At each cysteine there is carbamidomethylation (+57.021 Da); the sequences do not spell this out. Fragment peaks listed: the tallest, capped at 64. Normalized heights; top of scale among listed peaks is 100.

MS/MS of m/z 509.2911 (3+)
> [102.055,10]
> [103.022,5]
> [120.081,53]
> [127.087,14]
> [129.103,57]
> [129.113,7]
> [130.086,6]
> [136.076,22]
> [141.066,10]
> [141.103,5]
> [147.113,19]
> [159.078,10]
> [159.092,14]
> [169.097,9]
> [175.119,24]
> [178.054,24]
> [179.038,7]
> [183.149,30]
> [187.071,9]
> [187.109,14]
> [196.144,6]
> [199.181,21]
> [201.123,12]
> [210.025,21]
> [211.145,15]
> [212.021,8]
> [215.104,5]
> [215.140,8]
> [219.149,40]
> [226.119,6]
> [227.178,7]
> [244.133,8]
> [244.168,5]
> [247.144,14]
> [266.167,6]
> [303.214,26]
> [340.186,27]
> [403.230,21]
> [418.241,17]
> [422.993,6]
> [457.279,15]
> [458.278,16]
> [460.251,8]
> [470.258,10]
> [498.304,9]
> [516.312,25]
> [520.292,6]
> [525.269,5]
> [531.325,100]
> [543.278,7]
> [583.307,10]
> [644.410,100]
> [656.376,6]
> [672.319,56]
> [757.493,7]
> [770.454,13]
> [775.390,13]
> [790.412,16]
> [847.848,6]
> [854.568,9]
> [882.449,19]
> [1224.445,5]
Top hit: ADDKLEPIILDRK
How sure: 0.99
Runners-up: n/a
Error: +0.2 ppm; Explained intensity: 46%; Backbone bonds with an ion: 9 of 12; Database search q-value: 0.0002; Precursor neutral mass: 1524.851 Da; Residues the ladder does not order: A1-D2, D3-L5
Fragment ions:
> [102.055,10] = imm. E
> [103.022,5] = ?
> [120.081,53] = ?
> [127.087,14] = ?
> [129.103,57] = y1-H2O
> [129.113,7] = imm. R
> [130.086,6] = y1-NH3
> [136.076,22] = ?
> [141.066,10] = ?
> [141.103,5] = ?
> [147.113,19] = y1
> [159.078,10] = a2
> [159.092,14] = ?
> [169.097,9] = ?
> [175.119,24] = ?
> [178.054,24] = ?
> [179.038,7] = ?
> [183.149,30] = ?
> [187.071,9] = b2
> [187.109,14] = ?
> [196.144,6] = ?
> [199.181,21] = ?
> [201.123,12] = ?
> [210.025,21] = ?
> [211.145,15] = ?
> [212.021,8] = ?
> [215.104,5] = ?
> [215.140,8] = ?
> [219.149,40] = ?
> [226.119,6] = ?
> [227.178,7] = ?
> [244.133,8] = ?
> [244.168,5] = ?
> [247.144,14] = ?
> [266.167,6] = y4^2
> [303.214,26] = y2
> [340.186,27] = internal LEP
> [403.230,21] = ?
> [418.241,17] = y3
> [422.993,6] = ?
> [457.279,15] = ?
> [458.278,16] = ?
> [460.251,8] = ?
> [470.258,10] = ?
> [498.304,9] = internal ILDR
> [516.312,25] = ?
> [520.292,6] = ?
> [525.269,5] = b5-H2O
> [531.325,100] = y4
> [543.278,7] = b5
> [583.307,10] = ?
> [644.410,100] = y5
> [656.376,6] = ?
> [672.319,56] = b6
> [757.493,7] = y6
> [770.454,13] = ?
> [775.390,13] = ?
> [790.412,16] = ?
> [847.848,6] = ?
> [854.568,9] = ?
> [882.449,19] = b8
> [1224.445,5] = ?

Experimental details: Proteins were subjected to digestion with trypsin. Acquisition was done on Orbitrap Fusion. Note that fragments of known charge are reported as if singly charged.